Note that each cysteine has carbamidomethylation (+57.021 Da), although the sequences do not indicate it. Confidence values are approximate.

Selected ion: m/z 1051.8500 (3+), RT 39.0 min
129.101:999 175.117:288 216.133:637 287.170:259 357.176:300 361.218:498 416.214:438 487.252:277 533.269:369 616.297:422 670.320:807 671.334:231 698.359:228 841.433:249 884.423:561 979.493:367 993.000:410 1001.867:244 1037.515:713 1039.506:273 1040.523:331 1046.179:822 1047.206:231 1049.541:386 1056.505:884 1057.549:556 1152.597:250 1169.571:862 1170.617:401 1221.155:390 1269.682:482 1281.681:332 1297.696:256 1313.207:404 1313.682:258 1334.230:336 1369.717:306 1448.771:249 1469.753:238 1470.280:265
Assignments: 175.12 -> y(1) +R, 361.22 -> y(3) +SV, 533.27 -> y(5) +GD, 670.32 -> y(6) +H, 1169.57 -> y(20)²⁺, 216.13 -> b(2) +SK, 287.17 -> b(3) +A, 416.21 -> b(4) +E, 487.25 -> b(5) +A, 616.30 -> b(6) +E, 1037.52 -> y(10)-H2O, 1046.18 -> prec-NH3³⁺
Top hit: SKAEAESLYQSKYEELQ[+0.9840]ITAGRHGDSVR
Conf.: 35%
Competing matches: SKAEAESLYQ[+0.9840]SKYEELQITAGRHGDSVR 30%; SKAEAESLYQSKYEELQITAGR[+0.9840]HGDSVR 15%; SKAEAESLYQSKYEELQITAGRHGDSVR with an M+1 precursor 10%

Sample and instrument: Material from Homo sapiens was analysed. Protease used: trypsin. The fragments were produced by HCD.